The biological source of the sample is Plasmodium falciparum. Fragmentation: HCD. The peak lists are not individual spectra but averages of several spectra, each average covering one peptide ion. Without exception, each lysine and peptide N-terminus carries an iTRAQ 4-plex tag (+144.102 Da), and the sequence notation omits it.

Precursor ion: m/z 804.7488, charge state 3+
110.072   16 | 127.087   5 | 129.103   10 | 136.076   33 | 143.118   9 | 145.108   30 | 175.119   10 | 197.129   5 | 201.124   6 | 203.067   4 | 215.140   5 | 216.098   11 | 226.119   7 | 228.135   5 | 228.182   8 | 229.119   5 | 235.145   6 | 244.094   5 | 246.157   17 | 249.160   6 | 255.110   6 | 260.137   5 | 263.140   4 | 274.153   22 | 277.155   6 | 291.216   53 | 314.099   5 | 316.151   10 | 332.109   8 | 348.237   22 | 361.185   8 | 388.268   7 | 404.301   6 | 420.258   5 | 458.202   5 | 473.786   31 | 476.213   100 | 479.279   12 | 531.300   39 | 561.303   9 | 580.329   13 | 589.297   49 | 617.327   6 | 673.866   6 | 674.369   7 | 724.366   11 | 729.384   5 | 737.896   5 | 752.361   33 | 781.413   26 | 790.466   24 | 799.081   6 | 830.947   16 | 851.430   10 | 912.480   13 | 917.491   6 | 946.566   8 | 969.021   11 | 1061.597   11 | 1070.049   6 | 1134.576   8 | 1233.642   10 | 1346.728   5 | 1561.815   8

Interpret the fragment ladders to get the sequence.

The precursor's neutral mass is 2411.225 Da, given m/z 804.7488 and charge 3+.

The y series is read from the C-terminus and starts from water plus a proton (19.018):
y1 291.216: +272.198 = K(+144.10)
y2 348.237: +57.021 = G
y3 479.279: +131.042 = M
y4 580.329: +101.050 = T
y6 790.466: +210.137 = perhaps L/I + P (order unknown)
y7 946.566: +156.100 = R
y8 1061.597: +115.031 = D
y10 1233.642: +172.045 = perhaps D + G (order unknown)
y11 1346.728: +113.086 = L/I
y13 1561.815: +215.087 = perhaps N + T, or Q + S (order unknown)
Step from the final y ion to the whole peptide (MH+): 850.42 = a gap, not read here

Take a proton (1.007) as the start and read the b series from the N-terminus:
b1 274.153: +273.146 = E with the terminal +144.10
b2 361.185: +87.032 = S
b3 476.213: +115.028 = D
b4 589.297: +113.084 = L/I
b5 752.361: +163.064 = Y
b6 851.430: +99.069 = V

What the steps support is ESDLYV<gap 215.087>L<gap 172.045>DR<gap 210.137>TMGK; they leave the rest open. Leu and Ile weigh the same, so both are written L.

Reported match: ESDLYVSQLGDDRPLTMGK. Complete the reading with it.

215.087: SQ, 215.091 by calculation
172.045: GD, 172.048 by calculation
210.137: PL, 210.137 by calculation
The whole peptide comes to 2411.225 Da, against 2411.225 measured.

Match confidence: firm, 99%
Fragment assignments: [(291.216, "y1"), (348.237, "y2"), (479.279, "y3"), (580.329, "y4"), (790.466, "y6"), (946.566, "y7"), (473.786, "y7^2"), (1061.597, "y8"), (531.300, "y8^2"), (1233.642, "y10"), (617.327, "y10^2"), (1346.728, "y11"), (673.866, "y11^2"), (737.896, "y12^2"), (1561.815, "y13"), (781.413, "y13^2"), (830.947, "y14^2"), (912.480, "y15^2"), (969.021, "y16^2"), (1070.049, "y18^2"), (274.153, "b1"), (361.185, "b2"), (476.213, "b3"), (589.297, "b4"), (752.361, "b5"), (851.430, "b6"), (729.384, "y12-NH3^2"), (458.202, "b3-H2O"), (246.157, "a1"), (561.303, "a4"), (724.366, "a5"), (799.081, "p-NH3^3"), (197.129, "internal LT-H2O"), (201.124, "internal DL-CO"), (203.067, "internal SD"), (215.140, "internal LT"), (216.098, "internal SQ"), (229.119, "internal DL"), (235.145, "internal YV-CO"), (249.160, "internal LY-CO"), (263.140, "internal YV"), (277.155, "internal LY"), (316.151, "internal SDL"), (136.076, "imm Y"), (145.108, "intact tag"), (674.369, "y11^2 13C")]